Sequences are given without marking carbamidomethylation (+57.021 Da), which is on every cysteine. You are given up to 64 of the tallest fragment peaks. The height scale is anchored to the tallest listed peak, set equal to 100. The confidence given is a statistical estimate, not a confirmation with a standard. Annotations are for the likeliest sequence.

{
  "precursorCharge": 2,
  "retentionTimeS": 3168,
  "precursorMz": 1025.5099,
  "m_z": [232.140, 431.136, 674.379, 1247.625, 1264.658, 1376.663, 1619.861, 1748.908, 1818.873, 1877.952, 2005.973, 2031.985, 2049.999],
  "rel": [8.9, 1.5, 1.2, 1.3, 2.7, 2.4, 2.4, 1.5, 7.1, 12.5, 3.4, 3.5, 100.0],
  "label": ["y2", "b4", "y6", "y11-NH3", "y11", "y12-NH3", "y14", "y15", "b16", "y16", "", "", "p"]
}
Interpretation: GDEEIIETGRFEILTDGR (0.90)
Elemental formula: C87H140N24O33; Theoretical neutral mass: 2049.0015 Da; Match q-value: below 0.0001; Residues whose order the peaks leave open: G1-D2, I5-E7, T8-E12, I13-D16, G17-R18

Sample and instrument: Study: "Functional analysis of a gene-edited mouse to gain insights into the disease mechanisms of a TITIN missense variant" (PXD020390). Organism of origin: Mus musculus. Recorded for this sample: material: heart. Enzyme used for proteolysis: trypsin. Which instrument? Q Exactive.